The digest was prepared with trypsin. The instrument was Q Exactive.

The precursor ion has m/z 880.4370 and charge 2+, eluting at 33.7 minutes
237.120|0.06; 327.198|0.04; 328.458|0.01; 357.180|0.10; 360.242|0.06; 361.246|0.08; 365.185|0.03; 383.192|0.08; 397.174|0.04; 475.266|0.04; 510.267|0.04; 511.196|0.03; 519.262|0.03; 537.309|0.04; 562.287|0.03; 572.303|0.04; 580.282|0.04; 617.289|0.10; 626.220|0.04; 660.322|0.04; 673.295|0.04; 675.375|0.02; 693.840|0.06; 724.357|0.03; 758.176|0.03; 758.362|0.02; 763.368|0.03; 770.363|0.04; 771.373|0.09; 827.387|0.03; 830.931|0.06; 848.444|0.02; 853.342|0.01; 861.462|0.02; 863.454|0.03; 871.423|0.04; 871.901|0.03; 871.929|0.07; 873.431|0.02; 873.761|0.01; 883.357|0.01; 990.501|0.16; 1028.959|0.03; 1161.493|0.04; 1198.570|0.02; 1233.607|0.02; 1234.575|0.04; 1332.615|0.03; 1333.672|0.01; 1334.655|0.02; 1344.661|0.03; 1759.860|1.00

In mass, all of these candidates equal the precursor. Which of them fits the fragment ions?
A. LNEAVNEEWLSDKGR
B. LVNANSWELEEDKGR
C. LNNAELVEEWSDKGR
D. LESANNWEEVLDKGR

Option A.

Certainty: 99%
Assigned peaks:
- 1759.86: prec+
- 990.50: y8+
- 357.18: b3+
- 617.29: y10++
- 871.93: prec-NH3++
- 693.84: y12-NH3++
- 360.24: y3+
- 770.36: b7+
- 871.42: prec-H2O++
- 475.27: y4+
- 562.29: y5+
- 861.46: y7+
- 1198.57: b10+
- 1233.61: y10+
- 675.38: y6+
- 758.36: y13-NH3++